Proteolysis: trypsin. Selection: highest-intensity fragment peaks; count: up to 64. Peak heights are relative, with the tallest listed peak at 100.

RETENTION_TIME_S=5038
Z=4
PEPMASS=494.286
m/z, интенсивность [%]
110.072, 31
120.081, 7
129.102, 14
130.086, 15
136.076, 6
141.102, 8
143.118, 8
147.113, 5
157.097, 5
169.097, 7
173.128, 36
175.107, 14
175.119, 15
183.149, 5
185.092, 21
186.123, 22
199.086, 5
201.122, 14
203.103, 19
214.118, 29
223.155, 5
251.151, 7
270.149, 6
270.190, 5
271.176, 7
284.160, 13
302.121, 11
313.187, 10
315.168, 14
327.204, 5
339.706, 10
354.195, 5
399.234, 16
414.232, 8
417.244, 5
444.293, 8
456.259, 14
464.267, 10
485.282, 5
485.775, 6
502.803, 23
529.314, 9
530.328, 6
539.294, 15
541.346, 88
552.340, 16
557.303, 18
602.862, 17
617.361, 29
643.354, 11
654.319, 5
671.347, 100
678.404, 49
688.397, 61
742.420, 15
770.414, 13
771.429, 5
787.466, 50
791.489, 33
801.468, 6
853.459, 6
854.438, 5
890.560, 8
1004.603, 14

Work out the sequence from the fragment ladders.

Taking the precursor at m/z 494.286 with its charge of 4+, we get a neutral mass of 1973.115 Da.

From the C-terminus, the y series, with water plus one proton (19.018) as its origin:
y1 175.119: +156.101 = R
y? 444.293: +269.174 = a gap, perhaps L/I + R
y? 541.346: +97.053 = P
y? 678.404: +137.058 = H
y? 791.489: +113.085 = L/I
y? 890.560: +99.071 = V
y? 1004.603: +114.043 = N
What is left from the last y ion to MH+: 969.52 = an unresolved gap

Stepping through the b ions from the N-terminus, beginning from a proton (1.007):
b2 270.190: +269.183 = a gap, perhaps L/I + R
b3 399.234: +129.044 = E
b4 456.259: +57.025 = G
b5 557.303: +101.044 = T
b6 671.347: +114.044 = N
b7 770.414: +99.067 = V

Across the two ladders, b 770.414 to the complement of y 1004.603: 200.11 = a gap, perhaps L/I + S, or T + V

Result: (269.183 Da)EGTNV(200.11 Da)NVLHP(269.174 Da)R, incomplete where a mass is shown. Mass does not tell L from I, so L stands for either.

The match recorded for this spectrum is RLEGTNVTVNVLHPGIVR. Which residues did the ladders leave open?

Gap 269.183 -> RL (269.185)
Gap 200.11 -> TV (200.116)
Gap 269.174 -> GIV (269.174)
The whole peptide comes to 1973.117 Da, against 1973.115 measured.

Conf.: 99%
Assignments: imm H 110.072, int. VT-CO 173.128, y1 175.119, int. NV-CO 186.123, int. VT 201.122, int. NV 214.118, int. LH-CO 223.155, int. LH 251.151, b5-H2O 2+ 270.149, b2 270.190, y5 2+ 271.176, int. VNV 313.187, int. TNV 315.168, int. NVL 327.204, y6 2+ 339.706, b3 399.234, int. NVTV 414.232, y4 444.293, b4 456.259, b9 2+ 485.775, y9 2+ 502.803, b5-H2O 539.294, y5 541.346, y10 2+ 552.340, b5 557.303, y11 2+ 602.862, a6 643.354, b6-NH3 654.319, b6 671.347, y6 678.404, a7 742.420, b7 770.414, y7 791.489, b8-H2O 853.459, b8-NH3 854.438, y8 890.560, y9 1004.603
Probable co-eluting peptide: TTVASLLER (2+), giving b2 203.103, y3 417.244, y4 530.328, y5 617.361, y6 688.397, y7 787.466